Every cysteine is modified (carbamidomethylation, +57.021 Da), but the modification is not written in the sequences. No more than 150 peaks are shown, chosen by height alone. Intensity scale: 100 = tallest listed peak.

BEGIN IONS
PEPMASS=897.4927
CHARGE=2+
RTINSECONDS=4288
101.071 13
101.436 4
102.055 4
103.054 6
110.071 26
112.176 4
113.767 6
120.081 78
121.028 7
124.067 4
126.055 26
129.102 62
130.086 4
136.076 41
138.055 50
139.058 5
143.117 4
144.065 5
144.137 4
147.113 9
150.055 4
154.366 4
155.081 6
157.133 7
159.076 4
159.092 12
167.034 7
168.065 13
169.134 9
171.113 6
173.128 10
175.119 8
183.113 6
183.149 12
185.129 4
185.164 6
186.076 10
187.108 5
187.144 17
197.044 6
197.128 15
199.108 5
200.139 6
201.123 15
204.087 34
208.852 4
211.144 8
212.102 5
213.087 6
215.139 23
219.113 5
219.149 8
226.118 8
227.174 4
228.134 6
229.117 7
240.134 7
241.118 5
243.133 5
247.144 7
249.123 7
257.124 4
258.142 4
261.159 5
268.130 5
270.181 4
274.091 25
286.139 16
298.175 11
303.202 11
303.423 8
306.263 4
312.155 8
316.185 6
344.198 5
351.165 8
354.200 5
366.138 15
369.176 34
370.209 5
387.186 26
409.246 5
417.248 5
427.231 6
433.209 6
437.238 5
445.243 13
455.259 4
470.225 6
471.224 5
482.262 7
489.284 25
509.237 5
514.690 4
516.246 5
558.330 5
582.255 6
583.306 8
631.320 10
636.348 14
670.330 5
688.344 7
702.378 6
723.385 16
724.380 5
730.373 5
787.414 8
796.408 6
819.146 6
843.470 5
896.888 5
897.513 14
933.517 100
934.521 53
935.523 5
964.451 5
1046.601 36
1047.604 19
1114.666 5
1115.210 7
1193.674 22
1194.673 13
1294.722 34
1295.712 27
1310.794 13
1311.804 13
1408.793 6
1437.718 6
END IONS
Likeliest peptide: GDLTLTFLPLSFWGVK
Posterior probability: 99%
Elemental formula: C88H132N18O22 | Calculated mass: 1792.9764 Da | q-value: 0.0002 | Neutral mass: 1792.971 Da
Peak labels:
- imm. F, 120.081
- y1-H2O, 129.102
- y1-NH3, 130.086
- y1, 147.113
- imm. W, 159.092
- a3, 258.142
- b3-H2O, 268.130
- b3, 286.139
- internal-PLS, 298.175
- y3, 303.202
- internal-TLT, 316.185
- b4-H2O, 369.176
- b4, 387.186
- internal-PLSF, 445.243
- b5-H2O, 482.262
- y4, 489.284
- b6-H2O, 583.306
- internal-PLSFW, 631.320
- y5, 636.348
- internal-PLSFWG, 688.344
- y6, 723.385
- b7-H2O, 730.373
- y8, 933.517
- y8 isotope, 934.521
- y8 2nd isotope, 935.523
- y9, 1046.601
- y9 isotope, 1047.604
- y10, 1193.674
- y10 isotope, 1194.673
- y11, 1294.722

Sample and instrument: For digestion, trypsin was used. Run on Q Exactive HF-X.